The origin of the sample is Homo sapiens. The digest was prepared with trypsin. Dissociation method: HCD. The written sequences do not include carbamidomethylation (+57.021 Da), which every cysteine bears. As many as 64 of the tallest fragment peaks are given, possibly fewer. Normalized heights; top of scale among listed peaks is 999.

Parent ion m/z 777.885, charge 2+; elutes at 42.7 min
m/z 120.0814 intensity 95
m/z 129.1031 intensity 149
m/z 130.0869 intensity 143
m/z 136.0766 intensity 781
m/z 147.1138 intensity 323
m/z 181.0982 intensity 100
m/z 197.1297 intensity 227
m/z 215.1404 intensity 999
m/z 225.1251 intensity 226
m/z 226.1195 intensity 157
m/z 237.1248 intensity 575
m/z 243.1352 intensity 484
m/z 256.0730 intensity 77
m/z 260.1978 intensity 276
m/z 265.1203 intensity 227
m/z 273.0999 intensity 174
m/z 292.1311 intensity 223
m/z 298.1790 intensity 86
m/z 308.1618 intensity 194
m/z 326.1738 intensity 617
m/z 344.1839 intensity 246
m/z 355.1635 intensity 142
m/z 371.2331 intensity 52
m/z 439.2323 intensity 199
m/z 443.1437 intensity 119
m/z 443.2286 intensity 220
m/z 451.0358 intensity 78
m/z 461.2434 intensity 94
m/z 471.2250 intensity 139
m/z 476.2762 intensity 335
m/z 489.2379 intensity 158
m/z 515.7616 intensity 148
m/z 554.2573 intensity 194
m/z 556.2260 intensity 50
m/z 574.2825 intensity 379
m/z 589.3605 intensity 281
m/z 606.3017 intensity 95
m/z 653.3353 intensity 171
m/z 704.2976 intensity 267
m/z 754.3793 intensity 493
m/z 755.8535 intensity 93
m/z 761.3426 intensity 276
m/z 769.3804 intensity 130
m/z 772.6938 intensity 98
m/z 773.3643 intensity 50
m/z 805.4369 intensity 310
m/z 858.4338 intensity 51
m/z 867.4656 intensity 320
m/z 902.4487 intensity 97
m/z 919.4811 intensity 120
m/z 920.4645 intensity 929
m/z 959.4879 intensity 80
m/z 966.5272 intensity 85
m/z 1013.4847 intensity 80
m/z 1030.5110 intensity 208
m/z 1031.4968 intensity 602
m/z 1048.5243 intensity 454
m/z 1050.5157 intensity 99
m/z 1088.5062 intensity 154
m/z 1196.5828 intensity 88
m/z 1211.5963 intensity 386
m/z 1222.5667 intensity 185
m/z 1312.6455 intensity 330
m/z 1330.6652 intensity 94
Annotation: 147.1138 y1 +K, 260.1978 y2 +I, 476.2762 y4 +SE, 589.3605 y5 +L, 805.4369 y7 +TD, 920.4645 y8 +N[Deamidated], 1048.5243 y9 +Q, 1211.5963 y10 +Y, 606.3017 y10++, 1312.6455 y11 +T, 243.1352 b2 +EL, 344.1839 b3 +T, 129.1031 y1-H2O, 130.0869 y1-NH3, 371.2331 y3-H2O, 902.4487 y8-H2O, 1030.5110 y9-H2O, 1031.4968 y9-NH3, 515.7616 y9-H2O++, 225.1251 b2-H2O, 326.1738 b3-H2O, 489.2379 b4-H2O, 215.1404 a2, 769.3804 prec-NH3++, 237.1248 internal TY-CO, 265.1203 internal TY, 292.1311 internal YQ, 136.0766 imm. Y
Likeliest peptide: ELTYQN[Deamidated]TDLSEIK, probability 90%; ELTYQ[Deamidated]NTDLSEIK, probability 10%
Positional isomers that this scan does not fully resolve.
Elemental formula: C67H107N15O27
Theoretical neutral mass: 1553.7461 Da
Explained intensity: 64%
Neutral mass: 1553.755 Da